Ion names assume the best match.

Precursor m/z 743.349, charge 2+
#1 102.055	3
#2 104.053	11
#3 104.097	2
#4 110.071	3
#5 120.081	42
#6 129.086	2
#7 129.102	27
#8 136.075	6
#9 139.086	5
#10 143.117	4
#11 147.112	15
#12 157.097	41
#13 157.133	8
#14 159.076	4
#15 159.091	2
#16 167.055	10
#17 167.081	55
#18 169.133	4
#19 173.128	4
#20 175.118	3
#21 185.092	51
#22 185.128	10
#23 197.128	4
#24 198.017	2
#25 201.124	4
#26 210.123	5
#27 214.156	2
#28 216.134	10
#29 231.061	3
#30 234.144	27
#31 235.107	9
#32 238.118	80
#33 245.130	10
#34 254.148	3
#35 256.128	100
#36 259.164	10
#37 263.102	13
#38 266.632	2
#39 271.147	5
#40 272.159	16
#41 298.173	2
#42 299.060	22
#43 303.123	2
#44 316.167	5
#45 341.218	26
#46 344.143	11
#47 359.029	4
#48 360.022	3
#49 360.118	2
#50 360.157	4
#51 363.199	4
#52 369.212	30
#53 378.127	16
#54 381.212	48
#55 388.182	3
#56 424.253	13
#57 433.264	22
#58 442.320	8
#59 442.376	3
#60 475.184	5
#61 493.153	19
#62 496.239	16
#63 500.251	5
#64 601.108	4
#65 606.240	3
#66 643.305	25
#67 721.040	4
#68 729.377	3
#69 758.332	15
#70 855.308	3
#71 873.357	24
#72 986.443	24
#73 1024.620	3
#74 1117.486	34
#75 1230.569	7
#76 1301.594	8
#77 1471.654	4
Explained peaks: 104.053 imm M | 120.081 imm F | 129.102 y1-18 | 147.112 y1 | 157.097 a2 | 157.133 AL-28 internal | 159.076 SA internal | 167.081 b2-18 | 185.092 b2 | 185.128 AL internal | 216.134 y2-18 | 231.061 DD internal | 234.144 y2 | 235.107 FS internal | 238.118 b3-18 | 245.130 LM internal | 254.148 SAL-18 internal | 256.128 b3 | 263.102 DF internal | 272.159 SAL internal | 316.167 ALM internal | 341.218 a4 | 344.143 IDD internal | 360.157 MID internal | 363.199 y3-18 | 369.212 b4 | 378.127 DDF internal | 381.212 y3 | 475.184 MIDD internal | 493.153 DDFD internal | 496.239 y4 | 500.251 b5 | 643.305 y5 | 758.332 y6 | 873.357 y7 | 986.443 y8 | 1117.486 y9 | 1230.569 y10 | 1301.594 y11
Ranked matches:
1) PSALMIDDFDFSK (confidence 0.99)
Modified residues: none | Theoretical neutral mass: 1484.6857 Da | Intensity explained: 82% | Bond coverage: 11 of 12 | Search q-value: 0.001 | Order not fixed by the main ion series: P1-S2

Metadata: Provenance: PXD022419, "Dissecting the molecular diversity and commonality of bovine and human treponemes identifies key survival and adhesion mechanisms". Sample conditions: material: cell pellet. Protease for the digest: trypsin. Tandem mass spectra were obtained on Q Exactive.